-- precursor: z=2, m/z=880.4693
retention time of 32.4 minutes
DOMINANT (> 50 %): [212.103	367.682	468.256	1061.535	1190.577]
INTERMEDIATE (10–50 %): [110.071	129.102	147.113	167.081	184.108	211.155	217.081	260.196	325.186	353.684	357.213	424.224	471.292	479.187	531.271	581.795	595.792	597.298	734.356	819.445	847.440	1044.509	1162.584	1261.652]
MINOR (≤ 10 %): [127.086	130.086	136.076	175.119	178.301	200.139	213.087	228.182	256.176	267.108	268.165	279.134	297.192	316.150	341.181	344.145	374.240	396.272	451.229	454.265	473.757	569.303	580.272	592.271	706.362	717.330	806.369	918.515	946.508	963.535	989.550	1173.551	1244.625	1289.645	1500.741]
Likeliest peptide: RVPDEHIVDEVPNIK
ID confidence: 99%
Modified residues: none | Precursor mass error: -1.4 ppm | Matched intensity: 79% | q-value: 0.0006 | Measured neutral mass: 1758.924 Da
What each peak is: y1 = 147.113 | y2 = 260.196 | y3 = 374.240 | y4 = 471.292 | b2 = 256.176 | b4 = 468.256 | b5 = 597.298 | b6 = 734.356 | b7 = 847.440 | b7^2 = 424.224 | b8 = 946.508 | b8^2 = 473.757 | b9 = 1061.535 | b9^2 = 531.271 | b10 = 1190.577 | b10^2 = 595.792 | b11 = 1289.645 | b13 = 1500.741 | y1-H2O = 129.102 | y1-NH3 = 130.086 | y3-NH3 = 357.213 | y4-NH3 = 454.265 | b4-NH3 = 451.229 | b5-NH3 = 580.272 | b6-NH3 = 717.330 | b9-NH3 = 1044.509 | b10-NH3 = 1173.551 | a2 = 228.182 | a5 = 569.303 | a6 = 706.362 | a7 = 819.445 | a8 = 918.515 | a10 = 1162.584 | a11 = 1261.652 | internal PN-CO = 184.108 | internal PN = 212.103 | internal PD = 213.087 | internal EH = 267.108 | internal PNI = 325.186 | internal VDE = 344.145 | internal PDEH = 479.187 | internal PDEHI = 592.271 | Imm-H = 110.071

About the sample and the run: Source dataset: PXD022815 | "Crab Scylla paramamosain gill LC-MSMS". Organism of origin: Scylla paramamosain. Digested with trypsin. Setup: Orbitrap Fusion Lumos, HCD.